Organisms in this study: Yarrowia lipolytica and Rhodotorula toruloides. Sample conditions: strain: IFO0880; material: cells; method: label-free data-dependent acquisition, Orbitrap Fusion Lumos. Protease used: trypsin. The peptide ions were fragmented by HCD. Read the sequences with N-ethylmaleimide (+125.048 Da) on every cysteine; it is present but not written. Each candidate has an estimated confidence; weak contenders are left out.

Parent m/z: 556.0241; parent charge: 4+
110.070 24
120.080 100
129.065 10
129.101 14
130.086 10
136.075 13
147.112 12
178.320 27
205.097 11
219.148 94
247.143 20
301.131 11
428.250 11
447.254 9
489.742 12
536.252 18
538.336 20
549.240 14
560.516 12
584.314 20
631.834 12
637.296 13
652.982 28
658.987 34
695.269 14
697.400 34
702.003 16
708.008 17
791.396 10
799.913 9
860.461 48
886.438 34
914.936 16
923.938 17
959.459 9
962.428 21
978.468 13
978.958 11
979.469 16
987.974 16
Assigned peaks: 147.112 y1 +K, 447.254 y4 +NSV, 584.314 y5 +H, 697.400 y6 +L, 860.461 y7 +Y, 923.938 y16++, 959.459 y17++ +A, 987.974 y18++ +G, 658.987 y18+++, 708.008 y19+++ +F, 247.143 b2 +VF, 129.101 y1-H2O, 130.086 y1-NH3, 631.834 y11-H2O++, 799.913 y14-H2O++, 914.936 y16-H2O++, 978.958 y18-H2O++, 219.148 a2, 129.065 int. GA, 205.097 int. FG, 110.070 H immonium, 120.080 F immonium, 136.075 Y immonium
Ranking:
1) VFGADDQAHPAVH[Oxidation]YLHNSVK	very low
2) VFGADDQAH[Oxidation]PAVHYLHNSVK	very low
The peaks do not settle the modification site.